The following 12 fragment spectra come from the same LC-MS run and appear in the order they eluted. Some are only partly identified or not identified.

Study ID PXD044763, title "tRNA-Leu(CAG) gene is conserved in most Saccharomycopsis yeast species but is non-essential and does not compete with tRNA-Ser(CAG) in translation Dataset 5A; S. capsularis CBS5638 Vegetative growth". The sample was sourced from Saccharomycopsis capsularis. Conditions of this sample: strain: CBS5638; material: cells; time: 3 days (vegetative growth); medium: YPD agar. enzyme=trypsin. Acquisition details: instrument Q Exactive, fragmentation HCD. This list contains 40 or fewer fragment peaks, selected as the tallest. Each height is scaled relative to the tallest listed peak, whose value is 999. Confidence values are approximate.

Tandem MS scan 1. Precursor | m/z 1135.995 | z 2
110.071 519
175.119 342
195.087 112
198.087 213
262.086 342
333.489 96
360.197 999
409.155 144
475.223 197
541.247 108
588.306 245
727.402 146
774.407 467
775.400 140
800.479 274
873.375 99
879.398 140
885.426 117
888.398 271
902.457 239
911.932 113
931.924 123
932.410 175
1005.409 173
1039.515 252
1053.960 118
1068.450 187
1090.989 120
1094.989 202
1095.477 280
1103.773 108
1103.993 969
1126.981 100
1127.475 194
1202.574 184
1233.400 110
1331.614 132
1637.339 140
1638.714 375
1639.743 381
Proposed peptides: no reliable match

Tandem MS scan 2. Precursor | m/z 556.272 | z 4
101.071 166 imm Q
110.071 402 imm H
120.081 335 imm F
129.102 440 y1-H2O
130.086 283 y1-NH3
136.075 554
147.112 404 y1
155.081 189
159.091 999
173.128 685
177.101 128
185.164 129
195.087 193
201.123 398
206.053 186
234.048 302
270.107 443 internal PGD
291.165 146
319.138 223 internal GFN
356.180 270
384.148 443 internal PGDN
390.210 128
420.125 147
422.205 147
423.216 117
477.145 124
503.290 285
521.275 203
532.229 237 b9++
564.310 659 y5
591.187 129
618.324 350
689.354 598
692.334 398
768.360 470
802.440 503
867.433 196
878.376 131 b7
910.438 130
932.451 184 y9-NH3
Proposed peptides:
1. MHHETLEQGLPGDNVGFNVK, weak

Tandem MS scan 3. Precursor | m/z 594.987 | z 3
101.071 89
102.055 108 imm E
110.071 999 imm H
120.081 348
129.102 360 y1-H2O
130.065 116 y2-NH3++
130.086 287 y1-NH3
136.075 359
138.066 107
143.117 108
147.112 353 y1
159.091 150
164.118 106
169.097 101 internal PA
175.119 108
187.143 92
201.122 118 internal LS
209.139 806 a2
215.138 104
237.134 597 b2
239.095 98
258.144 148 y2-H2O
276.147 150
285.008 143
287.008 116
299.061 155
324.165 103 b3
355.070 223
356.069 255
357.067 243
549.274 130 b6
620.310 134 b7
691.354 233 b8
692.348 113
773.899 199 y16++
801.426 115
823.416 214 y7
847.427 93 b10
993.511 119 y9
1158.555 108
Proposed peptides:
1. HVSPAGAAVGLPLSDIEK, carrying a sodium ion in place of a proton (+21.982 Da) at an undetermined site, strong

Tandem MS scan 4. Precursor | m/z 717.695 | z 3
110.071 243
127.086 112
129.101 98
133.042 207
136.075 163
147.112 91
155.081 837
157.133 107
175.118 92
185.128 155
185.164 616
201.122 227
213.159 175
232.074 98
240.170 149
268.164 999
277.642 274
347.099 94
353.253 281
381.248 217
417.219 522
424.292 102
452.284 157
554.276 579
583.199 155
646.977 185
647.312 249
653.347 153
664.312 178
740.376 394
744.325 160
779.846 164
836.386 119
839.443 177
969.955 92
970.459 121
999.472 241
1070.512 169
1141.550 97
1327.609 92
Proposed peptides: no peptide assigned

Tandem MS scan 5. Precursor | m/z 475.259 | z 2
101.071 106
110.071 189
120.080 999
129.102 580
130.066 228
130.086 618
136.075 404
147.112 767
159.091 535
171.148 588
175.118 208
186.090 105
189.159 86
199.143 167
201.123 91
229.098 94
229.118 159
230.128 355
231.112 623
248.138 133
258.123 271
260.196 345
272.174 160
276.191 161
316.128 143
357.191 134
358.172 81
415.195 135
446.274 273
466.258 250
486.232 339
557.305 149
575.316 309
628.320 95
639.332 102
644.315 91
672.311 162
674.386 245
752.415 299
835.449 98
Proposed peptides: unknown

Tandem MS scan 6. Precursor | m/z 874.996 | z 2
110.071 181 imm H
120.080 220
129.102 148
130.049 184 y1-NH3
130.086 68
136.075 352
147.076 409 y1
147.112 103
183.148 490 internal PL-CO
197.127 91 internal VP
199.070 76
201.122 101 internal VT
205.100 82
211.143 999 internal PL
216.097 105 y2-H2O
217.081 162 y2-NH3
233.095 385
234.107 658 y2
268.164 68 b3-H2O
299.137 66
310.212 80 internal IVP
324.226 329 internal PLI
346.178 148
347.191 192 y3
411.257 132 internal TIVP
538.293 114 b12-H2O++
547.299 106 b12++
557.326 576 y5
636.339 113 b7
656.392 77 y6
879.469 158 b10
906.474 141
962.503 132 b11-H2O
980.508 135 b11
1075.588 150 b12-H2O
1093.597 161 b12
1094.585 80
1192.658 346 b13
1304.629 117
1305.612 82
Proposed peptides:
1. VSVVGGHSGVTIVPLISQ, strong
Peptide ends: one end was not made by the enzyme

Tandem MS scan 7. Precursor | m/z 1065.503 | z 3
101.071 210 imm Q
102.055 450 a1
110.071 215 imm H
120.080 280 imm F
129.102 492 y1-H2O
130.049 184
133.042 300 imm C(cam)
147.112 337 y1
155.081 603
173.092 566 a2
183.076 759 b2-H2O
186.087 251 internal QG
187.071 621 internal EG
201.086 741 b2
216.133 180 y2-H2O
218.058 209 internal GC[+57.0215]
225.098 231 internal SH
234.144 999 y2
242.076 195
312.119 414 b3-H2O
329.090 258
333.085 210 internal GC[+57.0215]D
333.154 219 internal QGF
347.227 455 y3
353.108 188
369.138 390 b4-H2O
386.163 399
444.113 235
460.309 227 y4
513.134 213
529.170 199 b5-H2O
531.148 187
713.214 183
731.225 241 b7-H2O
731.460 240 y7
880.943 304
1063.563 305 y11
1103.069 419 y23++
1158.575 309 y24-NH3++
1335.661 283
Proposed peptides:
1. EAEGC[+57.0215]DSLQGFQISHSLGGGTGSGMGTLLISK, strong

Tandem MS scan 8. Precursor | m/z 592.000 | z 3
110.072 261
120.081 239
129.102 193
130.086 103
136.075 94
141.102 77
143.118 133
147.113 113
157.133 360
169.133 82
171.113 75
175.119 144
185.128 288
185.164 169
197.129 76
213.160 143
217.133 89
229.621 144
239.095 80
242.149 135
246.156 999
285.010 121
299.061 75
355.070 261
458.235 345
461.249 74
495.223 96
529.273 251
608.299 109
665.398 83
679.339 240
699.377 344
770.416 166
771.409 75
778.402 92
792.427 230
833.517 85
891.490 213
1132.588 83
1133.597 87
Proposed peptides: unknown

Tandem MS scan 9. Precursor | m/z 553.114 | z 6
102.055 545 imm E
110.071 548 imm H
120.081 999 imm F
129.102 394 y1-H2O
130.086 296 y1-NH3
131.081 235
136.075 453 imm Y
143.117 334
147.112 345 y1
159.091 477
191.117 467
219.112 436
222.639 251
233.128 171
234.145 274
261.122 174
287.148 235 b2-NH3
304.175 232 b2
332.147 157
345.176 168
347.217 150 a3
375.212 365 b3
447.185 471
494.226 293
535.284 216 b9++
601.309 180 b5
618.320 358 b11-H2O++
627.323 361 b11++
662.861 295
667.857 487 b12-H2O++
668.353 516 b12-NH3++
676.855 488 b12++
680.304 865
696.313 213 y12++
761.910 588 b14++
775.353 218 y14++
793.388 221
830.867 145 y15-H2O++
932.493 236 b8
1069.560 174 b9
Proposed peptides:
1. FRAPEALFHPSVLGLESAGIDETTYNSILK plus a potassium ion in place of a proton (+37.956 Da), site not determined, weak

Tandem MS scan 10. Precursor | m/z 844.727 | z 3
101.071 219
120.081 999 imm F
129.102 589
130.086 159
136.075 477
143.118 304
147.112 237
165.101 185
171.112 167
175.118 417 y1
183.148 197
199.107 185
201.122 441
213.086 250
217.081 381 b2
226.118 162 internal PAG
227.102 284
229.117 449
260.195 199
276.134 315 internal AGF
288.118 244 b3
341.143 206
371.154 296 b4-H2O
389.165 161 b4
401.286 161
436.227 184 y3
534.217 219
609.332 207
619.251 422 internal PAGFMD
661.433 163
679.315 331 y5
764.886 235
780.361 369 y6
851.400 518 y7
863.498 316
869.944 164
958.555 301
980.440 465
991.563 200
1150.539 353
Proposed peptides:
1. TDATFPAGFMDVISLDATNENFR, strong

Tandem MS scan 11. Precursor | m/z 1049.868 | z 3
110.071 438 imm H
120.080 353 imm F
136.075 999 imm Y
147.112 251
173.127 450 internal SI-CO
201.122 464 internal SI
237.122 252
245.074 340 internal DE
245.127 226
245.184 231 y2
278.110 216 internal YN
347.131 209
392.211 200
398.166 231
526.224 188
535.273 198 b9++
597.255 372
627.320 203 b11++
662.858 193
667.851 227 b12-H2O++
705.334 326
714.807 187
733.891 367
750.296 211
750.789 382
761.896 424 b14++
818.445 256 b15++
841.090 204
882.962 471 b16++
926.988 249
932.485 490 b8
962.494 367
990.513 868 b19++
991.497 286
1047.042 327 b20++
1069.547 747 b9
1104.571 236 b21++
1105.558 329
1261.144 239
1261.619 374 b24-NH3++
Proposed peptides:
1. FRAPEALFHPSVLGLESAGIDETTYNSIL, strong
Peptide ends: one end was not made by the enzyme

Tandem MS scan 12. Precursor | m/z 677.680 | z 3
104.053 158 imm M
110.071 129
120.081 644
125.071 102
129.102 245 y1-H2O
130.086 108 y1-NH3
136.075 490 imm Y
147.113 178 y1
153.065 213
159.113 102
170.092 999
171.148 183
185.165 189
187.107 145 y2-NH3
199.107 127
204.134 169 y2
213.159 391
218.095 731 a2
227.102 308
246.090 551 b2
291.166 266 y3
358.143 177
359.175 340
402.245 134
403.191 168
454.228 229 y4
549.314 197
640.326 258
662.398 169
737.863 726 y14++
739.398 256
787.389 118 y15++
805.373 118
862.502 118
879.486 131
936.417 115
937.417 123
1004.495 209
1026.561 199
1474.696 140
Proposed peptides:
1. NMVIVPEM[+15.9949]IGSVIGVYSGK, carrying a sodium ion in place of a proton (+21.982 Da) at an undetermined site, weak